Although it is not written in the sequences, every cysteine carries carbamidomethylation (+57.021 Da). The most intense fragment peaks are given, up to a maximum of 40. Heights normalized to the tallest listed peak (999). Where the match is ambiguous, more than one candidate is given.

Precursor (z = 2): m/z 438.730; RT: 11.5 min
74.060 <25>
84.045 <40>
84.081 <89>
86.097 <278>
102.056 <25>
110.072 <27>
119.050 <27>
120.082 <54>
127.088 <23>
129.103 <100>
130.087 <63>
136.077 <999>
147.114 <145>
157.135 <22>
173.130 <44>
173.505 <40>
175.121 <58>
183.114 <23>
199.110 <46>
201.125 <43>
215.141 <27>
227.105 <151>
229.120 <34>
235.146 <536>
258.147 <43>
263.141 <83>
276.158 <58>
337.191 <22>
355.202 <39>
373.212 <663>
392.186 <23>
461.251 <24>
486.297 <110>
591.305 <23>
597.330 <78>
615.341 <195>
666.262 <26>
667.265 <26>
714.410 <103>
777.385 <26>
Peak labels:
- y1, 147.114
- y5, 591.305
- y6, 777.385
- y1-H2O, 129.103
- y1-NH3, 130.087
- Imm-T, 74.060
- Imm-E-H2O, 84.045
- Imm-K-NH3, 84.081
- Imm-E, 102.056
Proposed peptide: VWDEVTK (90%)
Modifications: none; Chemical formula: C40H61N9O13; Monoisotopic mass: 875.4389 Da; Explained intensity: 12%; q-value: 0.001; Protein's organism: Saccharomyces cerevisiae; Measured neutral mass: 875.445 Da

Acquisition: Taxon: Saccharomyces cerevisiae. The protease here was trypsin. Frag. method: HCD.